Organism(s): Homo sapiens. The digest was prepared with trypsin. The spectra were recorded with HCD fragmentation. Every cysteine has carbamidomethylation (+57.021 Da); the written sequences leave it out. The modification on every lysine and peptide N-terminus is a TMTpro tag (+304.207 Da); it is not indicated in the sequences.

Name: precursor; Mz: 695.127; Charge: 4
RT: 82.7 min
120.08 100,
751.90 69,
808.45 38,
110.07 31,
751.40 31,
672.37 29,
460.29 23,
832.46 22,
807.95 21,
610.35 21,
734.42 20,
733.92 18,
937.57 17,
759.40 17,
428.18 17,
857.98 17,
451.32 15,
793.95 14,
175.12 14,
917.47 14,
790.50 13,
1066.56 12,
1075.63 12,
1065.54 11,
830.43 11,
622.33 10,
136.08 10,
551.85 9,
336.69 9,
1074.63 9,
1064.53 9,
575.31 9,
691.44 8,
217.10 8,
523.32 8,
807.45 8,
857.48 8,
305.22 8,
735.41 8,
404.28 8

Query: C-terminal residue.
R, arginine.

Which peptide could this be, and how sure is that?
VTSVVFHPSQDLVFSASPDATIR
Probability: 99%

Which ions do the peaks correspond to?
H immonium (110.07) | F immonium (120.08) | y1 (175.12) | tag ion (305.22) | y6++ (336.69) | b1 (404.28) | PSQD internal (428.18) | y4 (460.29) | y5 (575.31) | y6 (672.37) | b4 (691.44) | b11++ (751.40) | y7 (759.40) | b5 (790.50) | b12++ (807.95) | b12++ isotope (808.45) | y8 (830.43) | b13++ (857.48) | y9 (917.47) | b6 (937.57) | y10 (1064.53) | y10 isotope (1065.54) | b7 (1074.63) | b7 isotope (1075.63)

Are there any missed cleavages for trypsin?
None were missed.